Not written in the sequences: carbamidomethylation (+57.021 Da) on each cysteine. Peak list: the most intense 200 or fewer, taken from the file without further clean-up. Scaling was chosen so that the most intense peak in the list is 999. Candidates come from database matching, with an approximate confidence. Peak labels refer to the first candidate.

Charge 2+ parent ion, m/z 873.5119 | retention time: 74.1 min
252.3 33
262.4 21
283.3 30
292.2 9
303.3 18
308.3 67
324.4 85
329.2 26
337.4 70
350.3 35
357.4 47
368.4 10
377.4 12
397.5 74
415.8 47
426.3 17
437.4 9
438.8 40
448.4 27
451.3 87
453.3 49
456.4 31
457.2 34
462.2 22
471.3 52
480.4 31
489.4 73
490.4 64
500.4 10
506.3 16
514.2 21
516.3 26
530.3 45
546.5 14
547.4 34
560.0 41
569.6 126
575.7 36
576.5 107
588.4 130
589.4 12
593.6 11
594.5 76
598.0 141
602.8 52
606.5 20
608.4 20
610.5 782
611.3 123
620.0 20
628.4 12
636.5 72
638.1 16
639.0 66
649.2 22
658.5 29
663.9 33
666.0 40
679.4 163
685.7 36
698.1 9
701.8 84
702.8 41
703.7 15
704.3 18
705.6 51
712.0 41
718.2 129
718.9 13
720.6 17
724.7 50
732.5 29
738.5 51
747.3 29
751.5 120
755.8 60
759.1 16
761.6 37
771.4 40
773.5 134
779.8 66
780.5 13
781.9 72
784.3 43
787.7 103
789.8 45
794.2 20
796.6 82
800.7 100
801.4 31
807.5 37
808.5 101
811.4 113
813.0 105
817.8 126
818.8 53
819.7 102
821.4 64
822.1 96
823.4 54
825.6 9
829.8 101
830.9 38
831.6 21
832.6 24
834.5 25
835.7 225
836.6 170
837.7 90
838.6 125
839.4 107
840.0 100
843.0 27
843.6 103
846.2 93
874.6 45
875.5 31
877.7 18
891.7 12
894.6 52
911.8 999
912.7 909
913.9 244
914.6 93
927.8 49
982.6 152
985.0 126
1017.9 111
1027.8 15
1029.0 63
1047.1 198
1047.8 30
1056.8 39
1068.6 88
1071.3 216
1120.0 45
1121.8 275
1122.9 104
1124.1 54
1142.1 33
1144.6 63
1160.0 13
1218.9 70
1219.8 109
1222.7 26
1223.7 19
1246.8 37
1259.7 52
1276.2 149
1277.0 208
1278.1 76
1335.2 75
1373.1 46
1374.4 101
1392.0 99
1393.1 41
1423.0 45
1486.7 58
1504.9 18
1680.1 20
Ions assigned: 262.4 y2, 357.4 y3-H2O, 453.3 b4-H2O, 489.4 y4, 588.4 y5, 589.4 y5 isotope, 701.8 y6, 702.8 y6 isotope, 796.6 y7-H2O, 835.7 b8, 911.8 y8, 1121.8 y10, 1122.9 y10 isotope, 1218.9 y11
Shortlist:
- IELDGPPIPLIVNLSR, probable
Chemical formula: C80H136N20O23 | Monoisotopic mass: 1745.0087 Da | Explained intensity: 18% | Source protein: Dosage compensation regulator mle (mle, P24785) | Neutral mass: 1745.009 Da | Stretches of unproven order: I1-G5, P7-I8, P9-L10, N13-L14, S15-R16

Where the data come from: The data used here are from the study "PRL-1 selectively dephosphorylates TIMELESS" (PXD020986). Organism(s): Drosophila melanogaster. The sample: strain: S2; material: cells, immunoprecipitated gel band. Protease for the digest: trypsin. The mass spectrometer used was LTQ Orbitrap Elite, with CID as the fragmentation method. Fragment m/z values are accurate only to about 0.5.